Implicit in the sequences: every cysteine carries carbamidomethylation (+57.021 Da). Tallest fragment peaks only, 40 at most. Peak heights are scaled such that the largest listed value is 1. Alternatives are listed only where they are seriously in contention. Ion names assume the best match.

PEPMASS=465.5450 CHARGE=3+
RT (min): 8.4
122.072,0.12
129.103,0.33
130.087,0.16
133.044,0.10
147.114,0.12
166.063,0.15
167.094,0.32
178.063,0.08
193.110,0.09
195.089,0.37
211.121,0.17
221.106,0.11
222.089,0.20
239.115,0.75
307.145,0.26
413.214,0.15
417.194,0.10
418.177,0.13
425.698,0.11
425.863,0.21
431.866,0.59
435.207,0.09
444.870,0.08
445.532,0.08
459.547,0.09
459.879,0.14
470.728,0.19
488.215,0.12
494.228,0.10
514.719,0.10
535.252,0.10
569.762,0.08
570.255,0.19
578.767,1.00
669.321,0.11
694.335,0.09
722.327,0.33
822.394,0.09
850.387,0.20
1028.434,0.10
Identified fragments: y1 at 147.114; y2 at 307.145; y3 at 435.207; y5 at 669.321; y6++ at 413.214; y7++ at 470.728; y8++ at 535.252; y9++ at 578.767; y10+++ at 431.866; b2 at 239.115; y1-H2O at 129.103; y1-NH3 at 130.087; y3-H2O at 417.194; y3-NH3 at 418.177; y9-H2O++ at 569.762; y9-NH3++ at 570.255; b2-H2O at 221.106; a2 at 211.121; p-H2O+++ at 459.547; p-NH3+++ at 459.879; internal SEDR at 488.215; Imm-C(cam) at 133.044
Possible peptides:
1. THSEDRPHQCK (0.99)
Formula: C55H87N21O20S
Theoretical neutral mass: 1393.6157 Da
Intensity explained: 65%
Backbone bonds with an ion: 9 of 10
Protein: Transcriptional repressor CTCFL-like (LOC113503682, A0A7E5WLA4)
Protein positions: 204-214
Organism: Trichoplusia ni

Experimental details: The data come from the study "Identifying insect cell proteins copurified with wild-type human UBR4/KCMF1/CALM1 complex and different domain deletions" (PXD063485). The biological source of the sample is Trichoplusia ni. Digestion of the proteins employed trypsin. Instrument used: Orbitrap Exploris 480. Fragmentation used: HCD.